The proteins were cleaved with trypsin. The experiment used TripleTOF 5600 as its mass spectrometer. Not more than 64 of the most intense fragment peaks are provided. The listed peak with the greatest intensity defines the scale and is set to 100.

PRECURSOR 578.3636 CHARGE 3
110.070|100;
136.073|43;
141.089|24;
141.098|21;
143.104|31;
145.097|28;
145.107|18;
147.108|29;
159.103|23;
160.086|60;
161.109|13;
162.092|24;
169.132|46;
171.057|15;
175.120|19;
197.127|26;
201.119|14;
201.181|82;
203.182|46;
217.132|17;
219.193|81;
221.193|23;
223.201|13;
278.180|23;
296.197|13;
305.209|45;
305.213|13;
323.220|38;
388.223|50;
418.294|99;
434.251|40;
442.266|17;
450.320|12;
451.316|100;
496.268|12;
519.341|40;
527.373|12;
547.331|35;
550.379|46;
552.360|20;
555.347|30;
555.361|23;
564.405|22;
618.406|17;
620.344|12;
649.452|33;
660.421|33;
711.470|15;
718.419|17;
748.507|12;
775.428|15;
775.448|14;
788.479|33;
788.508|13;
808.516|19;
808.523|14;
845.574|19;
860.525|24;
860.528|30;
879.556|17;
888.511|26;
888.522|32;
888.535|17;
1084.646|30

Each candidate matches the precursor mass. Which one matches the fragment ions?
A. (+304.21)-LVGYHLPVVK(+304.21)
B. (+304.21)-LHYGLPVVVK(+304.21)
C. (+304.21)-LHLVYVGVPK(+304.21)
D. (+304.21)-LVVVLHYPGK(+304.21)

(B)
Matched b and y ions by option: 5 for A, 12 for B, 4 for C and 2 for D.

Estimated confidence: almost certain
Peak labels:
110.07: imm H
136.07: imm Y
278.18: b2++
296.20: PVV internal
305.21: intact tag
388.22: b4++
418.29: b1
451.32: y1
550.38: y2
555.36: b2
649.45: y3
718.42: b3
775.45: b4
845.57: y5
860.53: a5
888.52: b5
1084.65: b7